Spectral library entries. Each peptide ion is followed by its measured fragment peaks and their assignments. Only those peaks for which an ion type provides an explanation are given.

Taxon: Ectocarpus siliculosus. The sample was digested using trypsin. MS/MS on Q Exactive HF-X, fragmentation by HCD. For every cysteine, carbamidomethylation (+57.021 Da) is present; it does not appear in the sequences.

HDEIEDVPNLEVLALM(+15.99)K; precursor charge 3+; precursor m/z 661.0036
147.113  5.6% [y1]
184.108  8.6% [internal PN-CO]
185.129  2.5% [internal LA]
212.103  62.1% [internal PN]
215.139  8.4% [internal EI-CO]
227.067  2.2% [internal DE-H2O]
228.135  2.9% [internal NL]
230.150  5.9% [y2-CH4SO]
243.134  6.7% [internal EI]
245.077  6.8% [internal DE]
253.093  21.9% [b2]
261.127  3.7% [internal LM(+15.99)]
276.137  3.6% [y2-H2O]
284.196  3.9% [internal VLA]
294.148  21.5% [y2]
325.187  16.0% [internal PNL]
342.203  3.3% [internal LEV]
343.235  4.5% [y3-CH4SO]
357.178  2.5% [internal NLE]
358.163  4.7% [internal DEI]
364.124  6.4% [b3-H2O]
382.136  16.4% [b3]
389.222  2.3% [y3-H2O]
407.232  16.9% [y3]
413.240  3.8% [internal EVLA]
414.272  10.6% [y4-CH4SO]
454.229  18.6% [internal PNLE]
467.228  4.6% [a4]
468.214  3.4% [b8²⁺]
478.269  29.7% [y4]
487.202  2.5% [internal DEIE]
495.220  23.3% [b4]
527.357  15.8% [y5-CH4SO]
540.326  9.6% [y10-CH4SO²⁺]
553.299  6.0% [internal PNLEV]
563.816  3.2% [y10-NH3²⁺]
572.326  25.9% [y10²⁺]
581.773  7.1% [b10²⁺]
591.354  31.9% [y5]
624.260  15.6% [b5]
626.424  17.4% [y6-CH4SO]
690.422  33.3% [y6]
721.274  10.2% [b6-H2O]
739.290  98.1% [b6]
755.467  16.7% [y7-CH4SO]
801.452  3.7% [y7-H2O]
810.362  21.6% [a7]
819.465  29.2% [y7]
838.358  100.0% [b7]
868.545  8.4% [y8-CH4SO]
932.550  17.3% [y8]
982.590  7.7% [y9-CH4SO]
1046.593  10.5% [y9]
1049.451  23.1% [b9]
1126.610  2.8% [y10-NH3]
1143.649  11.4% [y10]
1291.579  2.6% [b11]
Estimated probability: 99%

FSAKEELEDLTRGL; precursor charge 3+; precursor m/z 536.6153
120.081  100.0% [Imm-F]
189.123  1.9% [y2]
200.140  8.5% [internal AK]
201.124  8.7% [internal DL-CO]
207.113  22.0% [a2]
215.139  3.3% [internal LT]
217.099  4.3% [b2-H2O]
229.119  2.0% [internal DL]
235.107  11.5% [b2]
243.136  2.5% [internal EL]
280.182  2.5% [y5²⁺]
287.172  2.0% [internal SAK]
288.135  3.1% [b3-H2O]
328.199  2.4% [y3-NH3]
329.183  2.3% [y6-NH3²⁺]
345.224  7.5% [y3]
346.666  2.6% [b6²⁺]
416.216  5.3% [internal SAKE]
434.240  2.0% [b4]
446.272  45.0% [y4]
458.225  2.6% [internal AKEE]
500.271  2.6% [internal KEEL]
559.357  29.2% [y5]
563.285  4.3% [b5]
642.842  2.2% [y11-H2O²⁺]
643.338  2.2% [y11-NH3²⁺]
651.847  6.8% [y11²⁺]
656.370  2.0% [y6-H2O]
674.386  59.8% [y6]
678.363  2.5% [y12-H2O²⁺]
687.366  8.3% [y12²⁺]
692.325  21.7% [b6]
721.877  4.8% [y13-H2O²⁺]
730.883  10.8% [y13²⁺]
777.412  2.3% [a7]
785.416  9.9% [y7-H2O]
787.396  4.6% [b7-H2O]
803.425  26.7% [y7]
805.411  14.5% [b7]
916.511  6.3% [y8]
1027.535  2.3% [y9-H2O]
1045.557  5.9% [y9]
1049.482  4.6% [b9]
1156.575  2.8% [y10-H2O]
1174.594  10.2% [y10]
Estimated probability: 99%